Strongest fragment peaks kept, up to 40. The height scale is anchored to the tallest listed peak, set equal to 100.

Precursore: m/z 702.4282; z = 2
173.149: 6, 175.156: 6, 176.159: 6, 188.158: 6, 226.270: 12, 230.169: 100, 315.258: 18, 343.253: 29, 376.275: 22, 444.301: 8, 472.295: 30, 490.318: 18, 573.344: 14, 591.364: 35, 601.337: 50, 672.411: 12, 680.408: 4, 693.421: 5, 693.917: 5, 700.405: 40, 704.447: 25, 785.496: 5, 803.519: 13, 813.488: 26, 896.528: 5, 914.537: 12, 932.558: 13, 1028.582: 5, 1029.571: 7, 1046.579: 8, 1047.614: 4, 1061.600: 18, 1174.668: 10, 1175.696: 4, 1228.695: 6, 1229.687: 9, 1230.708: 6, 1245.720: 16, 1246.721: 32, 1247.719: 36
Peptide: [+229.1629]-LEEVLTNK[+229.1629]
Reliability: confident
Also possible: none
Calculated mass: 1402.8437 Da
Share of listed intensity explained: 74%
Bonds covered: 7 of 7
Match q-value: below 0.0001
Source protein: Glutathione S-transferase omega-1 (GSTO1, P78417)
Location: 153-160
Protein's organism: Homo sapiens
Observed mass: 1402.842 Da
Fragment annotation: 376.28 is y1; 490.32 is y2; 591.36 is y3; 704.45 is y4; 803.52 is y5; 932.56 is y6; 1061.60 is y7; 343.25 is b1; 472.30 is b2; 601.34 is b3; 700.41 is b4; 813.49 is b5; 914.54 is b6; 1028.58 is b7; 896.53 is b6-H2O; 315.26 is a1; 444.30 is a2; 573.34 is a3; 672.41 is a4; 785.50 is a5; 693.42 is parent-H2O^2+; 693.92 is parent-NH3^2+; 230.17 is intact tag

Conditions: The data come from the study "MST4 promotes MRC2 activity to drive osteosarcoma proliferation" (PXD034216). The sample under study is from Homo sapiens. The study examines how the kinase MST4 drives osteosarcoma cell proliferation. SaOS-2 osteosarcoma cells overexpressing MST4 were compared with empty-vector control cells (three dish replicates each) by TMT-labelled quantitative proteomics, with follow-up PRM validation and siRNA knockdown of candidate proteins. Sample conditions: strain: SaOS-2; material: osteosarcoma cells; tmt mix: MST4 overexpression and empty vector control, three replicates each. Proteins were proteolysed with trypsin. Measured on Orbitrap Fusion (HCD).